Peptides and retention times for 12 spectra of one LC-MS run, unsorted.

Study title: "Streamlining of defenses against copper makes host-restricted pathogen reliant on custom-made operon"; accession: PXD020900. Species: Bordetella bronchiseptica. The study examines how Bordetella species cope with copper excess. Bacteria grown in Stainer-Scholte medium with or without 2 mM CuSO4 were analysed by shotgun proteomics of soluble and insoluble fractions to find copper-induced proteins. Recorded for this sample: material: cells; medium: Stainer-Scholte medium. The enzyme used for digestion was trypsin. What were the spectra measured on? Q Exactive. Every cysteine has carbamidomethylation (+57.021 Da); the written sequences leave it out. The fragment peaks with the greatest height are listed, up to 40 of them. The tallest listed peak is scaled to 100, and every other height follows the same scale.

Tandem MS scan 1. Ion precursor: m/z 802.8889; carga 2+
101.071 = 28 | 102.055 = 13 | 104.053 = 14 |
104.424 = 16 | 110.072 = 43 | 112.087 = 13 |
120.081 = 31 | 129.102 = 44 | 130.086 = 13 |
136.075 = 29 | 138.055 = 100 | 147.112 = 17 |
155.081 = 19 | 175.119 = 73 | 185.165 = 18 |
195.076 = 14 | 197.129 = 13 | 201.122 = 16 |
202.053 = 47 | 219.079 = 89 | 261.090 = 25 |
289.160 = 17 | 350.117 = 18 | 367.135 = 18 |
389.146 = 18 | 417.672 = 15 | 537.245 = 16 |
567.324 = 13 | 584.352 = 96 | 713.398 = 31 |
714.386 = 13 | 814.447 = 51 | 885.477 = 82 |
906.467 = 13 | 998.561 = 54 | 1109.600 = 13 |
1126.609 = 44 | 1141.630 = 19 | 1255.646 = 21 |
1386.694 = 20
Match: AM(+15.99)MEQLATEPVVNR
Estimated confidence: very strong, 99%
Runners-up: n/a
Annotation: 101.071 -> Imm-Q, 102.055 -> Imm-E, 104.053 -> Imm-M, 112.087 -> Imm-R-NH3, 155.081 -> b2-CH4SO, 175.119 -> y1, 197.129 -> internal-PV, 219.079 -> b2, 261.090 -> internal-ME, 289.160 -> y2, 350.117 -> b3, 389.146 -> internal-MEQ, 567.324 -> y5-NH3, 584.352 -> y5, 713.398 -> y6, 814.447 -> y7, 885.477 -> y8, 998.561 -> y9, 1109.600 -> y10-NH3, 1126.609 -> y10, 1255.646 -> y11, 1386.694 -> y12
Eluted at 123.7 min

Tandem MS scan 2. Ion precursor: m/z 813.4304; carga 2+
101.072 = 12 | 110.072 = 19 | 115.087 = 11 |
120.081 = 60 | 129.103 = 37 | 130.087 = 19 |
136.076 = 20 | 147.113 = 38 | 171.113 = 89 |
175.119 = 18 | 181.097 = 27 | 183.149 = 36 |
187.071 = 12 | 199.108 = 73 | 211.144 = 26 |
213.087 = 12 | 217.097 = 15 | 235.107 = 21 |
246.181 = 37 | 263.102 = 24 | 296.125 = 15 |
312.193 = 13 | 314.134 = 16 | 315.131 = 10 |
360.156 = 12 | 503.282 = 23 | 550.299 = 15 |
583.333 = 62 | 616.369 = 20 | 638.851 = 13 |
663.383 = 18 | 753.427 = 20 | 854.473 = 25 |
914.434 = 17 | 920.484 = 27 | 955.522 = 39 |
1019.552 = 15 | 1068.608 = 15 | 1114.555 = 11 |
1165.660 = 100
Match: FDPTPLTTHIAGEVK
Estimated confidence: very strong, 99%
Runners-up: n/a
Annotation: 110.072 -> Imm-H, 120.081 -> Imm-F, 129.103 -> y1-H2O, 130.087 -> y1-NH3, 147.113 -> y1, 171.113 -> internal-PT-CO, 181.097 -> internal-PT-H2O, 183.149 -> internal-PL-CO, 187.071 -> internal-GE, 199.108 -> internal-PT, 211.144 -> internal-PL, 213.087 -> internal-DP, 235.107 -> a2, 246.181 -> y2, 263.102 -> b2, 296.125 -> internal-DPT-H2O, 312.193 -> internal-TPL, 314.134 -> internal-DPT, 360.156 -> b3, 503.282 -> y5, 550.299 -> internal-PLTTH, 583.333 -> y11(2+), 616.369 -> y6, 663.383 -> internal-PLTTHI, 753.427 -> y7, 854.473 -> y8, 955.522 -> y9, 1068.608 -> y10, 1165.660 -> y11
Eluted at 148.3 min

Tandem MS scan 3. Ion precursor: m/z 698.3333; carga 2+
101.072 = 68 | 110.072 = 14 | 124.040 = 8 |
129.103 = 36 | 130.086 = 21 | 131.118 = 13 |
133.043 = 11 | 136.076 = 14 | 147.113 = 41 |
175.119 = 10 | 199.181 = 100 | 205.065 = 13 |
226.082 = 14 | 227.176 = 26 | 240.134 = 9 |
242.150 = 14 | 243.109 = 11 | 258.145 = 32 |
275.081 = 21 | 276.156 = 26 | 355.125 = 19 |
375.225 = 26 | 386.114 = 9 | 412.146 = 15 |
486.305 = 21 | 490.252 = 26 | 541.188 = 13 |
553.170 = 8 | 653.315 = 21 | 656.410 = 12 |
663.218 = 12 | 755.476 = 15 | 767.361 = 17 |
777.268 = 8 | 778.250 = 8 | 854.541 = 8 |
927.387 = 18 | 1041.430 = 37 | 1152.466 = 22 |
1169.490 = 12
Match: LLQNCNYDVEK
Estimated confidence: very strong, 99%
Runners-up: n/a
Annotation: 101.072 -> Imm-Q, 129.103 -> y1-H2O, 130.086 -> y1-NH3, 133.043 -> Imm-C(cam), 136.076 -> Imm-Y, 147.113 -> y1, 199.181 -> a2, 227.176 -> b2, 242.150 -> internal-LQ, 243.109 -> internal-QN, 258.145 -> y2-H2O, 275.081 -> internal-NC, 276.156 -> y2, 375.225 -> y3, 490.252 -> y4, 553.170 -> internal-CNYD, 653.315 -> y5, 767.361 -> y6, 927.387 -> y7, 1041.430 -> y8, 1152.466 -> y9-NH3, 1169.490 -> y9
Eluted at 88.1 min

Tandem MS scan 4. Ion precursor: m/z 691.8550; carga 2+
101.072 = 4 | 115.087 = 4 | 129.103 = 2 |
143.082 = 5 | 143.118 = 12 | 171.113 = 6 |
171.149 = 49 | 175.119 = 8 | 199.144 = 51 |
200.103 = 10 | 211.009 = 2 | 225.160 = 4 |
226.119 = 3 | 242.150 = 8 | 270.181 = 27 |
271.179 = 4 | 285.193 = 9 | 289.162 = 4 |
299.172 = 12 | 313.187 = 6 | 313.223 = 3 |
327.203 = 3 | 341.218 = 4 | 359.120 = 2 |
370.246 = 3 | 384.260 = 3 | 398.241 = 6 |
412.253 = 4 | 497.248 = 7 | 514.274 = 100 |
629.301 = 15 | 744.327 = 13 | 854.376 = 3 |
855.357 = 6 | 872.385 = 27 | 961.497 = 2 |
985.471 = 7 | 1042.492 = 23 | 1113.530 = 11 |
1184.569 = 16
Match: VVAAGIQDDPQNR
Estimated confidence: very strong, 99%
Runners-up: n/a
Annotation: 101.072 -> Imm-Q, 115.087 -> internal-AA-CO, 143.082 -> internal-AA, 143.118 -> internal-VA-CO, 171.113 -> internal-VA, 171.149 -> a2, 175.119 -> y1, 199.144 -> b2, 200.103 -> internal-AAG, 226.119 -> internal-PQ, 242.150 -> internal-IQ, 270.181 -> b3, 289.162 -> y2, 299.172 -> internal-GIQ, 313.187 -> internal-AAGI, 313.223 -> a4, 341.218 -> b4, 359.120 -> internal-QDD, 370.246 -> a5, 398.241 -> b5, 497.248 -> y4-NH3, 514.274 -> y4, 629.301 -> y5, 744.327 -> y6, 854.376 -> y7-H2O, 855.357 -> y7-NH3, 872.385 -> y7, 985.471 -> y8, 1042.492 -> y9, 1113.530 -> y10, 1184.569 -> y11
Eluted at 74.5 min

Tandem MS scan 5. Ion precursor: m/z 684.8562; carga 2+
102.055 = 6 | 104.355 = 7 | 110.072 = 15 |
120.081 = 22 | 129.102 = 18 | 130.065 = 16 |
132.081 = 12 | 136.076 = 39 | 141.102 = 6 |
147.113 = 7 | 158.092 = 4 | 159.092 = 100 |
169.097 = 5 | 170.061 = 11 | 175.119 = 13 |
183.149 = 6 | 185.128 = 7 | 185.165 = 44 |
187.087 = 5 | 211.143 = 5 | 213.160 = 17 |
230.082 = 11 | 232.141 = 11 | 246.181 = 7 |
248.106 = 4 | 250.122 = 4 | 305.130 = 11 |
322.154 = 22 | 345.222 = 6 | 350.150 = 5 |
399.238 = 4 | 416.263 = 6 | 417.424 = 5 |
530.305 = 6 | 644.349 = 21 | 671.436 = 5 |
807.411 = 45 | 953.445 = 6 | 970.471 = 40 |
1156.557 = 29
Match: LVWYYNNALGR
Estimated confidence: very strong, 99%
Runners-up: n/a
Annotation: 136.076 -> Imm-Y, 158.092 -> y1-NH3, 159.092 -> Imm-W, 175.119 -> y1, 185.128 -> internal-AL, 185.165 -> a2, 213.160 -> b2, 232.141 -> y2, 322.154 -> internal-WY-CO, 345.222 -> y3, 350.150 -> internal-WY, 399.238 -> b3, 416.263 -> y4, 530.305 -> y5, 644.349 -> y6, 807.411 -> y7, 953.445 -> b7, 970.471 -> y8, 1156.557 -> y9
Eluted at 171.1 min

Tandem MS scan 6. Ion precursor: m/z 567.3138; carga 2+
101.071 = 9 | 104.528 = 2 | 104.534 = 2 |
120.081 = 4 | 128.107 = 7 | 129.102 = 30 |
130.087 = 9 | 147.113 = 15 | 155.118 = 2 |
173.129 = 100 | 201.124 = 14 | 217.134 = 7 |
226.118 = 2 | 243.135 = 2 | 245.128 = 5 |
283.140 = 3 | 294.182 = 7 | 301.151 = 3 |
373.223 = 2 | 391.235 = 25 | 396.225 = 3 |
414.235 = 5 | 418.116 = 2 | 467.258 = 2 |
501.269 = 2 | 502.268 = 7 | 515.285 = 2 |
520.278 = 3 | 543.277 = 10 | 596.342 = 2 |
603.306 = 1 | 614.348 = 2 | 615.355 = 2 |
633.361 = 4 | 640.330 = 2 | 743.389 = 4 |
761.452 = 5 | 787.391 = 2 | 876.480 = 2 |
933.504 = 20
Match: TVGDKLEPFK
Estimated confidence: very strong, 99%
Runners-up: n/a
Annotation: 120.081 -> Imm-F, 129.102 -> y1-H2O, 130.087 -> y1-NH3, 147.113 -> y1, 173.129 -> a2, 201.124 -> b2, 217.134 -> internal-PF-CO, 243.135 -> internal-LE, 245.128 -> internal-PF, 294.182 -> y2, 301.151 -> internal-GDK, 373.223 -> y3-H2O, 391.235 -> y3, 414.235 -> internal-GDKL, 467.258 -> y8(2+), 501.269 -> b5, 502.268 -> y4-H2O, 520.278 -> y4, 596.342 -> b6-H2O, 614.348 -> b6, 615.355 -> y5-H2O, 633.361 -> y5, 743.389 -> b7, 761.452 -> y6, 876.480 -> y7, 933.504 -> y8
Eluted at 87.0 min

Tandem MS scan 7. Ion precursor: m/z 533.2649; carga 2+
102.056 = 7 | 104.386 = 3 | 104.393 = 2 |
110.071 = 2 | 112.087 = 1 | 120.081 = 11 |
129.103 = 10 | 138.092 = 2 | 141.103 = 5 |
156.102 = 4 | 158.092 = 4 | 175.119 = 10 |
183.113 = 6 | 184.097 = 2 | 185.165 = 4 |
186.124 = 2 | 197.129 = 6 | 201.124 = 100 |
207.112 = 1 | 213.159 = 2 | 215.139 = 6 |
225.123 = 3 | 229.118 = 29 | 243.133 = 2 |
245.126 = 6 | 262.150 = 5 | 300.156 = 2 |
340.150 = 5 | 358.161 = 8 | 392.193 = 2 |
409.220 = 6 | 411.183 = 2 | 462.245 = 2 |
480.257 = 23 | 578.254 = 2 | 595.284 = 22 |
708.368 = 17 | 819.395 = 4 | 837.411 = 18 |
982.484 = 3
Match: DLEIDAFSR
Estimated confidence: very strong, 99%
Runners-up: n/a
Annotation: 102.056 -> Imm-E, 112.087 -> Imm-R-NH3, 120.081 -> Imm-F, 158.092 -> y1-NH3, 175.119 -> y1, 201.124 -> a2, 215.139 -> internal-LE-CO, 225.123 -> internal-LE-H2O, 229.118 -> b2, 243.133 -> internal-LE, 245.126 -> y2-NH3, 262.150 -> y2, 300.156 -> internal-IDA, 340.150 -> b3-H2O, 358.161 -> b3, 392.193 -> y3-NH3, 409.220 -> y3, 462.245 -> y4-H2O, 480.257 -> y4, 578.254 -> y5-NH3, 595.284 -> y5, 708.368 -> y6, 819.395 -> y7-H2O, 837.411 -> y7
Eluted at 163.3 min

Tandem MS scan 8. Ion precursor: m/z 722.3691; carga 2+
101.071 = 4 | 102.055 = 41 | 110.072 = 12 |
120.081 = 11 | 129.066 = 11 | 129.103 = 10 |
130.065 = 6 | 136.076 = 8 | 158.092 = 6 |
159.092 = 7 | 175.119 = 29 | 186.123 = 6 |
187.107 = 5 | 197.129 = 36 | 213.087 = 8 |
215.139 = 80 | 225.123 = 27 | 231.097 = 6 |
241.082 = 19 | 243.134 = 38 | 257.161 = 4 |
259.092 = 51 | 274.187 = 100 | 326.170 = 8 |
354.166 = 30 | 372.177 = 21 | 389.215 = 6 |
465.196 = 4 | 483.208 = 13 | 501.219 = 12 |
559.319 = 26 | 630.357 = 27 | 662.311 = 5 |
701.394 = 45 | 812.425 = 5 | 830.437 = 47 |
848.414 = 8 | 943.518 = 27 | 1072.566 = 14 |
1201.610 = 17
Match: EIEELEAAGLDVR
Estimated confidence: very strong, 99%
Runners-up: n/a
Annotation: 101.071 -> internal-AG-CO, 102.055 -> a1, 129.066 -> internal-AG, 158.092 -> y1-NH3, 175.119 -> y1, 215.139 -> a2, 225.123 -> b2-H2O, 231.097 -> internal-EE-CO, 241.082 -> internal-EE-H2O, 243.134 -> b2, 257.161 -> y2-NH3, 259.092 -> internal-EE, 274.187 -> y2, 354.166 -> b3-H2O, 372.177 -> b3, 389.215 -> y3, 483.208 -> b4-H2O, 501.219 -> b4, 559.319 -> y5, 630.357 -> y6, 701.394 -> y7, 812.425 -> y8-H2O, 830.437 -> y8, 943.518 -> y9, 1072.566 -> y10, 1201.610 -> y11
Eluted at 169.8 min

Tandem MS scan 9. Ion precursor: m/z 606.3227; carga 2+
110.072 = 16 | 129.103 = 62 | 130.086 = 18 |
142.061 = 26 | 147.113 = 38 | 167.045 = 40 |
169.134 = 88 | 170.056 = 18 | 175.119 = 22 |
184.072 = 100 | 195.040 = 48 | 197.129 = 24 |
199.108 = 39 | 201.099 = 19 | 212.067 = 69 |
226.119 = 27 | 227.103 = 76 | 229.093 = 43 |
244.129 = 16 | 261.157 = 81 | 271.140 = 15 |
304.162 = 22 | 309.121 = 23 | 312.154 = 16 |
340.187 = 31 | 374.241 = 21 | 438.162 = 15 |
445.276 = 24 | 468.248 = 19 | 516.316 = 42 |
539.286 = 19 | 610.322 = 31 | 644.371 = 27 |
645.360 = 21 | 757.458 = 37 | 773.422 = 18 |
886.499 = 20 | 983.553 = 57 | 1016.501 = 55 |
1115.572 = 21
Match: NNPELQAAINK
Estimated confidence: very strong, 99%
Runners-up: n/a
Annotation: 129.103 -> y1-H2O, 130.086 -> y1-NH3, 147.113 -> y1, 201.099 -> a2, 212.067 -> b2-NH3, 229.093 -> b2, 244.129 -> y2-NH3, 261.157 -> y2, 271.140 -> internal-QAA, 309.121 -> b3-NH3, 340.187 -> internal-PEL, 374.241 -> y3, 438.162 -> b4-NH3, 445.276 -> y4, 468.248 -> internal-PELQ, 516.316 -> y5, 539.286 -> internal-PELQA, 610.322 -> internal-PELQAA, 644.371 -> y6, 757.458 -> y7, 886.499 -> y8, 983.553 -> y9
Eluted at 80.5 min

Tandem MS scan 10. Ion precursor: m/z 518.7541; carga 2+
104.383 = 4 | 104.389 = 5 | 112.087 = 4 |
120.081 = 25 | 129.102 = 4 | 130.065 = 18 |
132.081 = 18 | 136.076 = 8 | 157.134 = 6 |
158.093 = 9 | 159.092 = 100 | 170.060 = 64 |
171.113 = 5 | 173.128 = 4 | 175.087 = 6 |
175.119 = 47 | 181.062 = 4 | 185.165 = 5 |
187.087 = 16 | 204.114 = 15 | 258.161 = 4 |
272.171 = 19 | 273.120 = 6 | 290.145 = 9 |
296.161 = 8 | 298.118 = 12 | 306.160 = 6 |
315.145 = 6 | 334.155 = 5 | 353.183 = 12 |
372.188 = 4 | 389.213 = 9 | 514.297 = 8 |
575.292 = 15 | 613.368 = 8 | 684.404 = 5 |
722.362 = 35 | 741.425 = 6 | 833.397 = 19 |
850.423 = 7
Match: WQFWVDR
Estimated confidence: very strong, 99%
Runners-up: n/a
Annotation: 112.087 -> Imm-R-NH3, 120.081 -> Imm-F, 158.093 -> y1-NH3, 159.092 -> Imm-W, 175.119 -> y1, 273.120 -> y2-NH3, 290.145 -> y2, 298.118 -> b2-NH3, 306.160 -> internal-FW-CO, 315.145 -> b2, 334.155 -> internal-FW, 372.188 -> y3-NH3, 389.213 -> y3, 575.292 -> y4, 722.362 -> y5, 833.397 -> y6-NH3, 850.423 -> y6
Eluted at 174.8 min

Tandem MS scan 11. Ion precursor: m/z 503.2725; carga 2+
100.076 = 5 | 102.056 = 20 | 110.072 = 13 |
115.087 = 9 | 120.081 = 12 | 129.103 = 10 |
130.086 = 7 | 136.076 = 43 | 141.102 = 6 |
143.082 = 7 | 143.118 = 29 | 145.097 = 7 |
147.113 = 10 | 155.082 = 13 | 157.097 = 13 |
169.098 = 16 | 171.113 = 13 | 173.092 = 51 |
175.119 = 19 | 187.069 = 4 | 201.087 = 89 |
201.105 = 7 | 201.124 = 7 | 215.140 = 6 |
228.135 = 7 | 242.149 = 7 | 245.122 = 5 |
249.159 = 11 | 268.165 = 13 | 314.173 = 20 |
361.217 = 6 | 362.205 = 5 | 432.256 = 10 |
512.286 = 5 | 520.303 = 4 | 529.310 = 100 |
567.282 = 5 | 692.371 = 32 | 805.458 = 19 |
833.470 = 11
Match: AELYPAVSR
Estimated confidence: very strong, 99%
Runners-up: n/a
Annotation: 102.056 -> Imm-E, 136.076 -> Imm-Y, 141.102 -> internal-PA-CO, 143.118 -> internal-AV-CO, 169.098 -> internal-PA, 171.113 -> internal-AV, 173.092 -> a2, 175.119 -> y1, 201.087 -> b2, 245.122 -> y2-NH3, 268.165 -> internal-PAV, 314.173 -> b3, 361.217 -> y3, 432.256 -> y4, 512.286 -> y5-NH3, 529.310 -> y5, 692.371 -> y6, 805.458 -> y7
Eluted at 92.4 min

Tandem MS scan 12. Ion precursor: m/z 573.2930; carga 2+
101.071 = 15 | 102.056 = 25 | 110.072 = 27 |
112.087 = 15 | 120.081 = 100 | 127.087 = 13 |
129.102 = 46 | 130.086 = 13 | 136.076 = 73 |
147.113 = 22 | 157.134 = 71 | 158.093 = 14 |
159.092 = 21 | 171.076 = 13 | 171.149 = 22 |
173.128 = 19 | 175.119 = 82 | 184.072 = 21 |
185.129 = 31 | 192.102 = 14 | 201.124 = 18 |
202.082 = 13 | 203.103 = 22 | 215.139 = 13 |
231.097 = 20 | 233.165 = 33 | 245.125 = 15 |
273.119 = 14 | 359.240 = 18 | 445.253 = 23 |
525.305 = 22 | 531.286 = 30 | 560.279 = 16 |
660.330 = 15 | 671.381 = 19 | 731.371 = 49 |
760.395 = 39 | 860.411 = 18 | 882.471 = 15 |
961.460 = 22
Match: ALTEAEGDLAR
Estimated confidence: very strong, 99%
Runners-up: n/a
Annotation: 102.056 -> Imm-E, 112.087 -> Imm-R-NH3, 157.134 -> a2, 158.093 -> y1-NH3, 175.119 -> y1, 185.129 -> b2, 359.240 -> y3, 531.286 -> y5, 660.330 -> y6, 731.371 -> y7, 860.411 -> y8, 961.460 -> y9
Eluted at 86.8 min